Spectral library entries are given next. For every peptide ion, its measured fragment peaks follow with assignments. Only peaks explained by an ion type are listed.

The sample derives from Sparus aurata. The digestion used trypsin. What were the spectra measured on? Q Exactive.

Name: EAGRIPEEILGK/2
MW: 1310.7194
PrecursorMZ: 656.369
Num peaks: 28
101.071 42 int(AG-28)
102.055 34 a1
129.065 9 int(AG)
129.102 100 y1-18
130.086 42 y1-17
147.112 85 y1
186.123 20 y2-18
187.106 18 y2-17
204.133 92 y2
227.101 11 int(PE)
317.216 44 y3
356.142 9 int(PEE)
414.206 11 b4
430.300 11 y4
441.716 12 b8^2+
509.279 10 b5-18
527.291 10 b5
591.839 10 y11^2+
647.360 16 parent-18^2+
753.381 10 b7
785.433 10 y7
864.411 10 b8-18
882.426 74 b8
967.512 10 a9
995.509 44 b9
1080.593 13 a10
1108.594 34 b10
1165.610 21 b11
Confidence: 99%

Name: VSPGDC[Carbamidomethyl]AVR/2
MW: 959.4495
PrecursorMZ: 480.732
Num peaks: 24
70.065 49 immonium P
72.081 28 immonium V
88.039 3 immonium D
127.086 5 int(PG-28)
155.080 7 int(PG)
157.096 4 int(SP-28)
159.112 18 a2
173.055 2 int(GD)
175.118 9 y1
185.091 2 int(SP)
187.106 12 b2
242.112 1 int(SPG)
253.127 1 y4^2+
270.106 3 int(PGD)
274.185 2 y2
345.223 2 y3
378.673 3 y7-18^2+
387.679 100 y7^2+
431.196 6 y8^2+
501.172 2 int(PGDC[Carbamidomethyl]A)
505.252 8 y4
620.277 6 y5
677.297 24 y6
774.350 17 y7
Confidence: 99%

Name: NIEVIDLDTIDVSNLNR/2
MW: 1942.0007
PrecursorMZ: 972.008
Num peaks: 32
175.118 18 y1
200.138 77 a2
201.122 22 int(EV-28)
211.107 9 b2-17
215.138 9 int(TI)
228.133 100 b2
229.117 24 int(EV)
243.133 17 int(IE)
289.160 8 y2
340.148 8 b3-17
357.175 97 b3
439.217 10 b4-17
456.243 49 b4
516.287 9 y4
569.328 8 b5
603.317 33 y5
684.354 9 b6
702.384 44 y6
817.411 41 y7
930.498 17 y8
1031.544 43 y9
1128.560 7 y10-18
1129.545 8 y10-17
1146.569 53 y10
1259.654 32 y11
1356.668 6 y12-18
1357.660 7 y12-17
1374.680 66 y12
1487.763 52 y13
1586.829 21 y14
1715.869 14 y15
1716.876 16 y15 iso1
Confidence: 99%